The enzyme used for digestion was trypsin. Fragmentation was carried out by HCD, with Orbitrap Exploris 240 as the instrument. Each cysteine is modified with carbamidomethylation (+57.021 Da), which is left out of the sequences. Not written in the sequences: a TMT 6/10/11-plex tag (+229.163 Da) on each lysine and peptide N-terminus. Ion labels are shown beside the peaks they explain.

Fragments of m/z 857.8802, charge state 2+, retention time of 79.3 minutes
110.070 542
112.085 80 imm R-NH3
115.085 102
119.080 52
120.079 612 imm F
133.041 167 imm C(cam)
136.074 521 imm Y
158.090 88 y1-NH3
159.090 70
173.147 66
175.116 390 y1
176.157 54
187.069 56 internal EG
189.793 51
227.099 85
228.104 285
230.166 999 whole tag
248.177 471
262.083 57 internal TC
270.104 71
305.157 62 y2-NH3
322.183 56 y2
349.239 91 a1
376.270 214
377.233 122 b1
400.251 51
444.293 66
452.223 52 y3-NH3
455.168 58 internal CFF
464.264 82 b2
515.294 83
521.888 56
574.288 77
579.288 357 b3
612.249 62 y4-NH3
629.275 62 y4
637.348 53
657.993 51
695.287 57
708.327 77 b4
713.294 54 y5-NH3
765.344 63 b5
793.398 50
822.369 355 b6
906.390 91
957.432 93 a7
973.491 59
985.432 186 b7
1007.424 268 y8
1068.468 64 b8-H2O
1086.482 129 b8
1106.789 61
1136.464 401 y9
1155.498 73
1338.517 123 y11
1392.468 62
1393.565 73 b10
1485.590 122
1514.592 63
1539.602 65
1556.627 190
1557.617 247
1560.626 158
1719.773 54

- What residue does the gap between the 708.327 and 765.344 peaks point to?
  Gap of 57.017 observed, consistent with residue mass 57.021 for glycine (G).

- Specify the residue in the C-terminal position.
  Arginine [R].

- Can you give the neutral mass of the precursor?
  Neutral mass = 2 × (m/z − 1.00728) = 1713.746 Da.

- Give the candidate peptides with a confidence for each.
  FSDEGGYTCFFR (confidence 0.99)

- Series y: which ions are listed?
  y1, y2, y4, y8, y9 and y11.